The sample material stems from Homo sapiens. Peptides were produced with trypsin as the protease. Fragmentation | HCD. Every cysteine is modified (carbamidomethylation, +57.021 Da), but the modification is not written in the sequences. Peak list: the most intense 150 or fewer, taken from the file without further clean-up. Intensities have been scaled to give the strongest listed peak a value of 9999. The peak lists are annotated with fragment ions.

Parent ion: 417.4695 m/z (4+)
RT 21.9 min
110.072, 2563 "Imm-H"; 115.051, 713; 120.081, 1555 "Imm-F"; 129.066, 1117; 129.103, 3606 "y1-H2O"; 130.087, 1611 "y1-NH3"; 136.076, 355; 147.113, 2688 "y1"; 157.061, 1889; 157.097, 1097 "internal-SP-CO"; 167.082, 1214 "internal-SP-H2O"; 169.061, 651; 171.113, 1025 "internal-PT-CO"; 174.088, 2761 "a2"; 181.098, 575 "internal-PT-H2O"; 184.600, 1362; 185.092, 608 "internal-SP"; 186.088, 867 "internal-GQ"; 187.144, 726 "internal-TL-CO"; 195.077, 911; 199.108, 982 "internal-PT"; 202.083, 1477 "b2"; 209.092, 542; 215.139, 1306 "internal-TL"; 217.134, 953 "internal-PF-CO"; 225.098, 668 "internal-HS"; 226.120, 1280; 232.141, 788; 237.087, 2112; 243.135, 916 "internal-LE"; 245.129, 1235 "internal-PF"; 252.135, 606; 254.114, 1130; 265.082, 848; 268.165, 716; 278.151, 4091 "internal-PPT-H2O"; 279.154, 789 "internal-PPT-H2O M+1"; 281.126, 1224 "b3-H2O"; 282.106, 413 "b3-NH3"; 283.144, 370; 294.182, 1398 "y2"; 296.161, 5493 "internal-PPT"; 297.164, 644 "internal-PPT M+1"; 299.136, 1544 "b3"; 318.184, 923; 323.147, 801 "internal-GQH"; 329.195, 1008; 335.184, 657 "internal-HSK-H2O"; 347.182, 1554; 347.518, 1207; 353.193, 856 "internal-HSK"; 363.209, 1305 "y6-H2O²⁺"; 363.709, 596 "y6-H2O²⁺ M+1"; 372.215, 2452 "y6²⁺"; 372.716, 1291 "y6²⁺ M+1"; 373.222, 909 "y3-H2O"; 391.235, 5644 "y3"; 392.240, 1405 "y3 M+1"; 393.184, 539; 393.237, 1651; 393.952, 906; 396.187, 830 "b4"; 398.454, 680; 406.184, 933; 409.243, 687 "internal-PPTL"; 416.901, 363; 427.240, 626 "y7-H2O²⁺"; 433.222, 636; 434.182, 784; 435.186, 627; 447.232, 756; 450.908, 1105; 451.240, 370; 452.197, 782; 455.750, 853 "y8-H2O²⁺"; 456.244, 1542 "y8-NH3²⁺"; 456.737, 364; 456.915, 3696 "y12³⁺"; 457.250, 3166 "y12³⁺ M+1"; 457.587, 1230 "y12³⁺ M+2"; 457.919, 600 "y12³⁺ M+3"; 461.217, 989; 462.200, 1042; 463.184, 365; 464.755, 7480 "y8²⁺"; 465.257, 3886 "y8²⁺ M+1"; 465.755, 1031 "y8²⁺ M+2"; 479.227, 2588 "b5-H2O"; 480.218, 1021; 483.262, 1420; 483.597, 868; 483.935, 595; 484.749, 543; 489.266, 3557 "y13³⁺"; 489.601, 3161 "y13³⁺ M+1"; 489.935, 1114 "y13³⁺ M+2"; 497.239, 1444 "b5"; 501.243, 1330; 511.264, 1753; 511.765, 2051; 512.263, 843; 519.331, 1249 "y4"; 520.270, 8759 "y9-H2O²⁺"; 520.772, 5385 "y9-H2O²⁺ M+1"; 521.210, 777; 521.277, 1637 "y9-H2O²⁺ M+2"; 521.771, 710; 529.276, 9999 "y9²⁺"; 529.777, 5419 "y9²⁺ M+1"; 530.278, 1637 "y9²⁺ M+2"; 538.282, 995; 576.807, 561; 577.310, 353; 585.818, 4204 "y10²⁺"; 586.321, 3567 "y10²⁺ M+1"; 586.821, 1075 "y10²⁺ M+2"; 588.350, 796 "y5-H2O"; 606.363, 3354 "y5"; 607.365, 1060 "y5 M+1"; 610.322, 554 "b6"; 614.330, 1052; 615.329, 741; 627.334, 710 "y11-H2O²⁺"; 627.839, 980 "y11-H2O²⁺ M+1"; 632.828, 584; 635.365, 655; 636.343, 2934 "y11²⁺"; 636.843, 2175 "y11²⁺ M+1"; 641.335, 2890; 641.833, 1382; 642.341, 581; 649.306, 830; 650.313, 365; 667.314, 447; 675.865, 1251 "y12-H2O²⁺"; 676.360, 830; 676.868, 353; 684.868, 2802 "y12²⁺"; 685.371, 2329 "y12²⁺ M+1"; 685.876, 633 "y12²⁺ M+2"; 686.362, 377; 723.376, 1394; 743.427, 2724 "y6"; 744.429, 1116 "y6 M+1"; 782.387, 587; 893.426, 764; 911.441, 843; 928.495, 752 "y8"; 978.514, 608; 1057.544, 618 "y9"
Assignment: NSPPTLEGQHSKPFK (secure, 99%)
Modified residues: none
Precursor mass error: +0.9 ppm
Share of listed intensity explained: 73%
Bond coverage: 12 of 14
Organism: Homo sapiens
Neutral mass: 1665.849 Da
Residues whose order the peaks leave open: N1-S2, G8-Q9